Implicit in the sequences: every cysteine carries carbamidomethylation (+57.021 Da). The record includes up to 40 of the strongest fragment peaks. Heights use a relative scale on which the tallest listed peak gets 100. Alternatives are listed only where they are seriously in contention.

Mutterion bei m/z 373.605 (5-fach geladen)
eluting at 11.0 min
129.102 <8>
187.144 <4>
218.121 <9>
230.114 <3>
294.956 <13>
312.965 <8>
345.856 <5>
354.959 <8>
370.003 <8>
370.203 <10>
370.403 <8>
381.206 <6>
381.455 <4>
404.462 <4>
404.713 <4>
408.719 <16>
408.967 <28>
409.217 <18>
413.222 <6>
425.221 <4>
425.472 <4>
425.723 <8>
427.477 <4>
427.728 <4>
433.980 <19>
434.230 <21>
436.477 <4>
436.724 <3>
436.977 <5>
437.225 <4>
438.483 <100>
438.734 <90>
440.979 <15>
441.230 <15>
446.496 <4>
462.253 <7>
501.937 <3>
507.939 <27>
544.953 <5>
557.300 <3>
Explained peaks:
218.12  y3^2+
425.72  y7^2+
462.25  y11^3+
507.94  y12^3+
187.14  a2
370.00  precursor-H2O^5+
370.20  precursor-NH3^5+
370.40  precursor-NH3^5+ 13C
Assignment: LTQHQRIHTGEKPYR
Confidence in the match: highly likely
Next best: none found
Mods: none; Share of listed intensity explained: 15%; Backbone bonds with an ion: 4 of 14; Neutral mass: 1862.989 Da; Stretches of unproven order: L1-Q3, Q5-H8, T9-K12, P13-R15

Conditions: Sample conditions: run type: standard. Fragmented using HCD. The peptides are synthetic standards.